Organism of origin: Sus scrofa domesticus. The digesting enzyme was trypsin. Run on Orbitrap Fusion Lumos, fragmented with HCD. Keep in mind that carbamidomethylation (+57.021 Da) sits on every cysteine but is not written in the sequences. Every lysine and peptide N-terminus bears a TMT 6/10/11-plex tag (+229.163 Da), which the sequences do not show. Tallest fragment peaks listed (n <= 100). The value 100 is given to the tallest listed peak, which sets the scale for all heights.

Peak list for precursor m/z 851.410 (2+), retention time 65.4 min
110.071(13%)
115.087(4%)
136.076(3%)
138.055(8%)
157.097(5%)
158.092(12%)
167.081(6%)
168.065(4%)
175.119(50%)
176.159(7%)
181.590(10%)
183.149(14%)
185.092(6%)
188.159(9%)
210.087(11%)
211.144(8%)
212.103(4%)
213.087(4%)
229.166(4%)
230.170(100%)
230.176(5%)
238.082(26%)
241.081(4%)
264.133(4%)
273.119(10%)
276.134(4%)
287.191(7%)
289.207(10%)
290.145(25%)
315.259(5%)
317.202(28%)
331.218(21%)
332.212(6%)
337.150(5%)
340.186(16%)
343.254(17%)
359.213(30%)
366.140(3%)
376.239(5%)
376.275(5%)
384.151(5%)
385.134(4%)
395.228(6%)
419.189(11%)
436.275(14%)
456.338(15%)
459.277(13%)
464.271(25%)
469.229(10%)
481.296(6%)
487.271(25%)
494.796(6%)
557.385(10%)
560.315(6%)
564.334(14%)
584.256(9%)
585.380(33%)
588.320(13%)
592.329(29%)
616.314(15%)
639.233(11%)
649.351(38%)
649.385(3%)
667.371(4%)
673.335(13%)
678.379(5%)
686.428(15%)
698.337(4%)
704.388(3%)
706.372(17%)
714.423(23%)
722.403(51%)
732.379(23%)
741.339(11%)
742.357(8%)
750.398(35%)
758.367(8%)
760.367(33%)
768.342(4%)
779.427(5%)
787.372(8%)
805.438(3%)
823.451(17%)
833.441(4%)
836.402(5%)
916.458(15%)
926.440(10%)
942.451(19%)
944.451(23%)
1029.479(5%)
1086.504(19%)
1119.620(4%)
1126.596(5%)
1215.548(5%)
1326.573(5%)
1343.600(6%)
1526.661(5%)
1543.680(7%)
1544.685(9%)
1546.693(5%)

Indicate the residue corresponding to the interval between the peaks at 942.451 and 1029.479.
The peaks are 87.028 apart, matching serine (S) with residue mass 87.032.

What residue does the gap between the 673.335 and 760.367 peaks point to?
The gap equals 87.032 and corresponds to serine (S), which has a residue mass of 87.032.

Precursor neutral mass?
That works out to 1700.805 Da: (m/z − 1.00728) × 2.

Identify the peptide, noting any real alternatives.
EQEGSPSPLEEDR
Assignment confidence: 0.99

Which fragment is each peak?
158.092 -> y1-NH3, 175.119 -> y1, 230.170 -> intact tag, 273.119 -> y2-NH3, 290.145 -> y2, 331.218 -> a1, 340.186 -> int(PLE), 359.213 -> b1, 395.228 -> int(PSPL), 419.189 -> y3, 459.277 -> a2, 469.229 -> int(PLEE), 487.271 -> b2, 584.256 -> int(PLEED), 588.320 -> a3, 616.314 -> b3, 673.335 -> b4, 741.339 -> y6-NH3, 742.357 -> b5-H2O, 758.367 -> y6, 760.367 -> b5, 916.458 -> a7, 926.440 -> b7-H2O, 942.451 -> y8, 944.451 -> b7, 1029.479 -> y9, 1086.504 -> y10, 1215.548 -> y11, 1326.573 -> y12-NH3, 1343.600 -> y12

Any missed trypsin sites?
None.

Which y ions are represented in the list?
y1, y2, y3, y6, y8, y9, y10, y11 and y12.

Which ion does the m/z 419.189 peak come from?
m/z 419.189, ion y3, the last 3 residues (EDR), charge 1+.